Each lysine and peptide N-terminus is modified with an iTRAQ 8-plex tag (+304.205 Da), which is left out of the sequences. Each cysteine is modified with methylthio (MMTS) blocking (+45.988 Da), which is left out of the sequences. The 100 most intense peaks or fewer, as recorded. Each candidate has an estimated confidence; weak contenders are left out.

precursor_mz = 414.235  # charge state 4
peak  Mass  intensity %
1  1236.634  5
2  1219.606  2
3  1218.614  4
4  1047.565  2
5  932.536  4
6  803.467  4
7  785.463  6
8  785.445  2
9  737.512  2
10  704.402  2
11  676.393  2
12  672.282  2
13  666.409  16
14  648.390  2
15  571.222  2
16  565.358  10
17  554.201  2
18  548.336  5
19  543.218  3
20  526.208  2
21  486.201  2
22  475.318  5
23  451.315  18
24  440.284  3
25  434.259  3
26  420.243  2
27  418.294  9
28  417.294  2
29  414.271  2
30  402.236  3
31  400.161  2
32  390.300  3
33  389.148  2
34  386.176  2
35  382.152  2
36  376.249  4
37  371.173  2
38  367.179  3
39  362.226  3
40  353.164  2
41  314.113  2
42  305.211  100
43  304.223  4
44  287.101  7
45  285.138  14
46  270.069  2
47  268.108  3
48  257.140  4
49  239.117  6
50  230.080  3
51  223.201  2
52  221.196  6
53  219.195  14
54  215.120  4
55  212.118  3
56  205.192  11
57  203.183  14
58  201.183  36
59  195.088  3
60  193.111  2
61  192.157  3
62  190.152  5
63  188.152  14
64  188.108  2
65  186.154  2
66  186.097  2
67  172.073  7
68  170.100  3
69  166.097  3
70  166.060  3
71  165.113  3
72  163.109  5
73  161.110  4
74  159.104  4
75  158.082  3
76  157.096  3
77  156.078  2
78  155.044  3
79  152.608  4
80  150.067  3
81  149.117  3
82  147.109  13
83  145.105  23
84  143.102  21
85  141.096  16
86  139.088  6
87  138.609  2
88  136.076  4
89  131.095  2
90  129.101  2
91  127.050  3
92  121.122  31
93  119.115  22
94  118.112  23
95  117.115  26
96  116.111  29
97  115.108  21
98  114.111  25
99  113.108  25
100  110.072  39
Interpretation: LGNDFHTNK, probability 99%
Modified residues: only the fixed ones
Calculated mass: 1652.9096 Da
Matched intensity: 55%
Organism: Homo sapiens
Observed mass: 1652.911 Da
Order not shown by the fragments: N3-D4
Peak identities: 305.211 is cleaved tag, 110.072 is immonium H, 121.122 is tag reporter, 116.111 is tag reporter, 117.115 is tag reporter, 114.111 is tag reporter, 113.108 is tag reporter, 118.112 is tag reporter, 119.115 is tag reporter, 115.108 is tag reporter, 451.315 is y1, 666.409 is y3, 565.358 is y2, 418.294 is b1, 785.463 is y4-H2O, 1236.634 is y8, 475.318 is b2, 548.336 is y2-NH3, 1218.614 is y8-H2O, 803.467 is y4, 932.536 is y5-H2O, 402.236 is y4++, 390.300 is a1, 676.393 is a4, 400.161 is int. DFH, 1047.565 is y6-H2O, 648.390 is y3-H2O, 704.402 is b4

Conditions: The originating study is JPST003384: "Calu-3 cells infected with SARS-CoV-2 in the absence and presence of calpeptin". The sample material stems from Homo sapiens. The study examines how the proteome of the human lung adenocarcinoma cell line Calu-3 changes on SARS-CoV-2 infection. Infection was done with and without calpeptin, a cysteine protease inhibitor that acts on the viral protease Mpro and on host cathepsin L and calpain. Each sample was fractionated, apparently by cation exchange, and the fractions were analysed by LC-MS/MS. Sample conditions: strain: Calu-3; material: cells. Digestion: trypsin. Which instrument? TripleTOF 5600.